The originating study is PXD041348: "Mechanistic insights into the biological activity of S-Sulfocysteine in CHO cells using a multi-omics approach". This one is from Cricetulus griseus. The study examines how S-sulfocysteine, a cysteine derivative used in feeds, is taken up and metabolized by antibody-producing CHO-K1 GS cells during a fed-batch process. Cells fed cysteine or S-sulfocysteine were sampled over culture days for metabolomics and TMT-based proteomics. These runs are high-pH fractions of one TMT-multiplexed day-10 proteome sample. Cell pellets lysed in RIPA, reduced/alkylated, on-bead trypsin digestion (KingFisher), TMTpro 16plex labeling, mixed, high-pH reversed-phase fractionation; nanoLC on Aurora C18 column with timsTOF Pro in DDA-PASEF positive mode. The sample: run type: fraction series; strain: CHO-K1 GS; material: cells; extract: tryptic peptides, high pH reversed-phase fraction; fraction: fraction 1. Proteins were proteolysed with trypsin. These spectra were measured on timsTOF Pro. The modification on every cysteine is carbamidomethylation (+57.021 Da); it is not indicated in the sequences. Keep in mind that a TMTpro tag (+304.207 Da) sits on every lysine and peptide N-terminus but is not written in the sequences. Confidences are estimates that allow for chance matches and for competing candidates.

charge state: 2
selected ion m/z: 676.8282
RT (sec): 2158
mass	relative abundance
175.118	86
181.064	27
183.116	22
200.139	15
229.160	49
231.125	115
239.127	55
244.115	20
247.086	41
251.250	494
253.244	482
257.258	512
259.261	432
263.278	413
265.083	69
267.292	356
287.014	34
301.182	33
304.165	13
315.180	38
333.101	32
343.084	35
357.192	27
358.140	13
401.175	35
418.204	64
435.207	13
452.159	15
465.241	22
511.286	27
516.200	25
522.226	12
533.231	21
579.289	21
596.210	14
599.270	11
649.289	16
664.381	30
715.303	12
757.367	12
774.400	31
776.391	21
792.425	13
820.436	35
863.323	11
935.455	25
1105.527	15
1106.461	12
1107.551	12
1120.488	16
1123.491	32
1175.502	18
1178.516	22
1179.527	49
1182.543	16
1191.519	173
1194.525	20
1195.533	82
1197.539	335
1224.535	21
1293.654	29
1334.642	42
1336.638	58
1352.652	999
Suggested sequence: CNLQDNER
Probability correct: 0.85
Competing matches: none close
Molecular formula: C47[13C]7H90N16[15N]2O20S; Calculated mass: 1351.6475 Da; Backbone bonds with an ion: 6 of 7; Observed mass: 1351.642 Da; Termini: one end was not made by the enzyme; Order not shown by the fragments: L3-Q4
Identified fragments: 175.118 is y_1; 304.165 is y_2; 418.204 is y_3; 533.231 is y_4; 465.241 is b_1; 579.289 is b_2; 820.436 is b_4; 935.455 is b_5; 401.175 is y_3-NH3; 516.200 is y_4-NH3; 664.381 is a_3; 1352.652 is precursor